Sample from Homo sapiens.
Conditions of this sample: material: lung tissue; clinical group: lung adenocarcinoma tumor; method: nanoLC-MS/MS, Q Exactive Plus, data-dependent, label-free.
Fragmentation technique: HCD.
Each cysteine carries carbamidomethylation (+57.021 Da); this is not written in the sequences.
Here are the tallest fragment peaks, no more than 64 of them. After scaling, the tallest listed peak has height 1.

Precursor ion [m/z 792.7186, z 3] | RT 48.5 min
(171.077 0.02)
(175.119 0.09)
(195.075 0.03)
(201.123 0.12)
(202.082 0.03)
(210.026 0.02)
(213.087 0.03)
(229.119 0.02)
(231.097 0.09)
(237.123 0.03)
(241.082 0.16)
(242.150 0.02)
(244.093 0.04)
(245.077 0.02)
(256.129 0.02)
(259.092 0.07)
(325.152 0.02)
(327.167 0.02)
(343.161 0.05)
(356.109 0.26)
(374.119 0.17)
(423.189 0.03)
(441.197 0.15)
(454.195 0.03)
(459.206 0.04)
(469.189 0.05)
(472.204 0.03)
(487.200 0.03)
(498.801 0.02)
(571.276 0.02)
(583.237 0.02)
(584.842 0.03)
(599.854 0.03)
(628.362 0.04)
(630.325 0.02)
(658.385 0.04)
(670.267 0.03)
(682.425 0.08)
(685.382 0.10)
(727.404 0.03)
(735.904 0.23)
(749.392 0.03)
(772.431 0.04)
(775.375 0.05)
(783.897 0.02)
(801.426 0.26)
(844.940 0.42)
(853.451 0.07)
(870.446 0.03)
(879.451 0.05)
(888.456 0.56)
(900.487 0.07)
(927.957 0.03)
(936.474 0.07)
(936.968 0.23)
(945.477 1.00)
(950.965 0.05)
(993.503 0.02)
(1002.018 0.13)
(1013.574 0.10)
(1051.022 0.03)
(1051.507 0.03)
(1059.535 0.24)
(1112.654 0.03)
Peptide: EEDINSSMTNSTAASRPPVTLR
Certainty: high, 99%
Other candidates: none close
PTMs: none; Intensity explained: 81%; Cleavages seen: 13 of 21; From protein: Poly(rC)-binding protein 1 (PCBP1, Q15365); Residues: 80-101; Neutral mass: 2375.134 Da
Marked peaks: 175.119 -> y(1) | 682.425 -> y(6) | 498.801 -> y(9)^2 | 584.842 -> y(11)^2 | 628.362 -> y(12)^2 | 685.382 -> y(13)^2 | 735.904 -> y(14)^2 | 801.426 -> y(15)^2 | 844.940 -> y(16)^2 | 888.456 -> y(17)^2 | 945.477 -> y(18)^2 | 1002.018 -> y(19)^2 | 1059.535 -> y(20)^2 | 259.092 -> b(2) | 374.119 -> b(3) | 487.200 -> b(4) | 879.451 -> y(17)-18^2 | 936.474 -> y(18)-18^2 | 936.968 -> y(18)-17^2 | 993.503 -> y(19)-17^2 | 1051.022 -> y(20)-17^2 | 241.082 -> b(2)-18 | 356.109 -> b(3)-18 | 469.189 -> b(4)-18 | 583.237 -> b(5)-18 | 670.267 -> b(6)-18 | 231.097 -> a(2) | 459.206 -> a(4) | 201.123 -> internal VT | 202.082 -> internal NS | 229.119 -> internal DI | 245.077 -> internal ED | 343.161 -> internal DIN | 472.204 -> internal EDIN